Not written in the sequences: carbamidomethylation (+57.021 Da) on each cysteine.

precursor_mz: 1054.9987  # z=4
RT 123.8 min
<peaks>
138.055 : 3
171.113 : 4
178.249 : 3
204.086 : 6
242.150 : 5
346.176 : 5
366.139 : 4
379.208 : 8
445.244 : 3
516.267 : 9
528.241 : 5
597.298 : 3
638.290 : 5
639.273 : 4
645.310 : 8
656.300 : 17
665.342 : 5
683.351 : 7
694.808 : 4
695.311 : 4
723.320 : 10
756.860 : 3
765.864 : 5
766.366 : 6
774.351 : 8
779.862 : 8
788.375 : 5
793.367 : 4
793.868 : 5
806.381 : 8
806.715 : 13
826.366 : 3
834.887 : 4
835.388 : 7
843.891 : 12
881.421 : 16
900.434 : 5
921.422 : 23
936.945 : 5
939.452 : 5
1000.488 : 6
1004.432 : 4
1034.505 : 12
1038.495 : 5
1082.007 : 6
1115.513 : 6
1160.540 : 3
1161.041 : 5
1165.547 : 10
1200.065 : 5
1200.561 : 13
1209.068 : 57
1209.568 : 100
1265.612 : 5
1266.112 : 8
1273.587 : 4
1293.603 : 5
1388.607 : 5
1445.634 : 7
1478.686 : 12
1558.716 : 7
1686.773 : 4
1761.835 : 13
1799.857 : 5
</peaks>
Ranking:
1. TPFVTHPGYDTGN[Deamidated]GIQLPGTSGQQPSVGQQMIFEEHGFR at M+1 85%
Mods: deamidation on N13 | Molecular formula: C186H275N51O60S | Cleavages seen: 22 of 38 | Protein match: Fibronectin (FN1, P02751) | Taxon: Homo sapiens | Residues whose order the peaks leave open: T1-F3, T5-H6, P7-Y9, T11-G12, G19-Q24, P25-V27, G28-Q29, G37-R39
Explained peaks: 171.113 a2, 242.150 int. IQ, 346.176 b3, 379.208 y3, 445.244 b4, 516.267 y4, 528.241 int. PGTSGQ, 597.298 int. PSVGQQ, 645.310 y5, 665.342 b6-H2O, 683.351 b6, 694.808 b13++, 695.311 b13++ isotope, 723.320 b14++, 774.351 y6, 779.862 b15++, 806.381 y22+++, 806.715 y22+++ isotope, 834.887 b16-H2O++, 835.388 b16-H2O++ isotope, 843.891 b16++, 881.421 y15++, 900.434 b17++, 921.422 y7, 936.945 y16-NH3++, 1000.488 b9, 1034.505 y8, 1115.513 b10, 1160.540 y21++, 1161.041 y21++ isotope, 1165.547 y9, 1200.065 y22-H2O++, 1200.561 y22-NH3++, 1209.068 y22++, 1209.568 y22++ isotope, 1265.612 y23++, 1266.112 y23++ isotope, 1273.587 b12, 1293.603 y10, 1388.607 b13, 1445.634 b14, 1478.686 y12, 1558.716 b15, 1686.773 b16, 1761.835 y15, 1799.857 b17

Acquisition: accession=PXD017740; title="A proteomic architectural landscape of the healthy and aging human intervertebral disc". The sample derives from Homo sapiens. Conditions of this sample: material: intervertebral disc; extract: 4M guanidine hydrochloride extract, tryptic peptides; fraction: high pH reversed-phase fraction 2. Protein cleavage by trypsin. Note that the data were acquired on Orbitrap Fusion Lumos with HCD fragmentation.